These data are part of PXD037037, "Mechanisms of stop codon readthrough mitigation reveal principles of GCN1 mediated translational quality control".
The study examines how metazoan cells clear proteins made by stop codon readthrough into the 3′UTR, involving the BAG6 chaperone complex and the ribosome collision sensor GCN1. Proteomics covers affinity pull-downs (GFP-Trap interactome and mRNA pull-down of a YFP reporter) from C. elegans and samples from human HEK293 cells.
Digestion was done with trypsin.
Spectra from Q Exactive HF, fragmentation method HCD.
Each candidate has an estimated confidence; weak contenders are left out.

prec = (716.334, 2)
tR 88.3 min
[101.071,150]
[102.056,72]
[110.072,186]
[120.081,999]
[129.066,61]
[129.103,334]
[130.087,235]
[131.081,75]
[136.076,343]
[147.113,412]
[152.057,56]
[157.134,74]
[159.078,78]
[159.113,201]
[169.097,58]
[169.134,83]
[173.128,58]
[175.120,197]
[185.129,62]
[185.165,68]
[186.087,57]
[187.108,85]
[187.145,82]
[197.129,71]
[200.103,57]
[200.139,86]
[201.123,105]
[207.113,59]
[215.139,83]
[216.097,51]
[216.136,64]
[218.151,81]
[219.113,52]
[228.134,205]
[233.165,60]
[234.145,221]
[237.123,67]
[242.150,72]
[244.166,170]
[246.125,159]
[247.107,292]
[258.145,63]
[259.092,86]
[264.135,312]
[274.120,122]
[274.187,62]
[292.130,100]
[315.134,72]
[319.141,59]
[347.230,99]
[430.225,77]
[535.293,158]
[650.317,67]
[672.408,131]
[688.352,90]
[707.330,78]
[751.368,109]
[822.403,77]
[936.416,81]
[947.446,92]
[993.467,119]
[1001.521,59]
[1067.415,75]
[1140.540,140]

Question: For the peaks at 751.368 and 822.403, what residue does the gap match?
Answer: Peak-to-peak difference 71.035; matches alanine (A), residue mass 71.037.

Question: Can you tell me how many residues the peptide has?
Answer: Residues: 13.

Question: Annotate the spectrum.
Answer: {"147.11": "y1+", "234.15": "y2+", "347.23": "y3+", "535.29": "y5+", "650.32": "y6+", "751.37": "y7+", "822.40": "y8+", "993.47": "y10+", "1140.54": "y11+", "292.13": "b2+", "129.10": "y1-H2O+", "130.09": "y1-NH3+", "216.14": "y2-H2O+", "274.12": "b2-H2O+", "101.07": "a1+", "264.14": "a2+", "707.33": "precursor-H2O++", "173.13": "int. LS-CO", "186.09": "int. NA", "201.12": "int. LS", "319.14": "int. FGN", "120.08": "imm F", "136.08": "imm Y"}

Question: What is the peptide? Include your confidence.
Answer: QYFGNATDGMLSK
How sure: confident

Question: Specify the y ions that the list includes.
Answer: y1, y2, y3, y5, y6, y7, y8, y10 and y11.